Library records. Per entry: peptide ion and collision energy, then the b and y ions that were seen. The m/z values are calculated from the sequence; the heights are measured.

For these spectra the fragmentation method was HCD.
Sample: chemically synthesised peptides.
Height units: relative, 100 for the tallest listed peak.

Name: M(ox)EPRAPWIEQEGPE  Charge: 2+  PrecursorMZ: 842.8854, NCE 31
1. 148.060 <2> y1
2. 245.113 <100> y2
3. 277.085 <6> b2
4. 302.135 <48> y3
5. 431.177 <12> y4
6. 442.708 <3> b7^2
7. 499.250 <4> b8^2
8. 530.239 <4> b4
9. 559.236 <5> y5
10. 563.771 <7> b9^2
11. 601.276 <10> b5
12. 627.800 <3> b10^2
13. 688.278 <3> y6
14. 692.322 <2> b11^2
15. 704.846 <4> y12^2
16. 720.832 <2> b12^2
17. 769.359 <1> b13^2
18. 801.362 <2> y7
19. 884.408 <16> b7
20. 997.492 <26> b8
21. 1084.495 <3> y9
22. 1126.535 <23> b9
23. 1254.594 <13> b10
24. 1383.636 <22> b11
25. 1408.686 <7> y12
26. 1440.658 <20> b12

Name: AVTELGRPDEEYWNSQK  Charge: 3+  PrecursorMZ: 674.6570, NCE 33
1. 147.113 <14> y1
2. 171.113 <36> b2
3. 272.160 <7> b3
4. 275.171 <7> y2
5. 362.203 <20> y3
6. 401.203 <4> b4
7. 476.246 <17> y4
8. 662.326 <12> y5
9. 726.331 <2> y11^2
10. 754.842 <38> y12^2
11. 811.384 <63> y13^2
12. 825.389 <11> y6
13. 875.905 <28> y14^2
14. 926.429 <100> y15^2
15. 954.432 <3> y7
16. 1083.474 <8> y8
17. 1295.554 <7> y10

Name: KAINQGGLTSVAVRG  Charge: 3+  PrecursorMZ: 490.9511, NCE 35
1. 200.139 <6> b2
2. 232.140 <5> y2
3. 251.161 <4> y5^2
4. 278.166 <7> b5^2
5. 306.677 <13> b6^2
6. 313.223 <8> b3
7. 331.209 <20> y3
8. 335.188 <6> b7^2
9. 402.246 <100> y4
10. 427.266 <6> b4
11. 442.253 <9> b9^2
12. 501.314 <43> y5
13. 555.325 <3> b5
14. 588.346 <57> y6
15. 612.346 <2> b6
16. 669.368 <28> b7
17. 689.394 <29> y7
18. 782.452 <14> b8
19. 802.478 <2> y8
20. 859.500 <2> y9
21. 883.500 <2> b9
22. 916.521 <2> y10
23. 970.532 <2> b10

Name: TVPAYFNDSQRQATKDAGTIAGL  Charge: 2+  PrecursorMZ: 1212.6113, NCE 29
1. 201.123 <6> b2
2. 602.351 <4> y7
3. 845.473 <4> y9
4. 908.415 <2> b8
5. 911.940 <4> b16^2
6. 946.520 <4> y10
7. 947.458 <6> b17^2
8. 1026.493 <4> b19^2
9. 1028.508 <6> y19^2
10. 1083.035 <8> b20^2
11. 1112.553 <100> y21^2
12. 1118.553 <8> b21^2
13. 1147.064 <6> b22^2
14. 1279.607 <4> b11
15. 1407.665 <2> b12
16. 1478.702 <4> b13
17. 1516.808 <6> y15
18. 1579.750 <4> b14
19. 1707.845 <4> b15
20. 1892.946 <2> y18
21. 1893.909 <2> b17

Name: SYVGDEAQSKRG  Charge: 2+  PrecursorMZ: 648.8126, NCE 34
1. 232.140 <4> y2
2. 251.103 <73> b2
3. 323.685 <2> y6^2
4. 350.171 <6> b3
5. 360.235 <3> y3
6. 388.206 <5> y7^2
7. 407.193 <1> b4
8. 445.720 <5> y8^2
9. 447.267 <13> y4
10. 474.231 <25> y9^2
11. 522.219 <1> b5
12. 523.765 <45> y10^2
13. 575.326 <13> y5
14. 605.297 <4> y11^2
15. 646.363 <22> y6
16. 775.406 <26> y7
17. 890.433 <16> y8
18. 947.454 <100> y9
19. 1046.522 <48> y10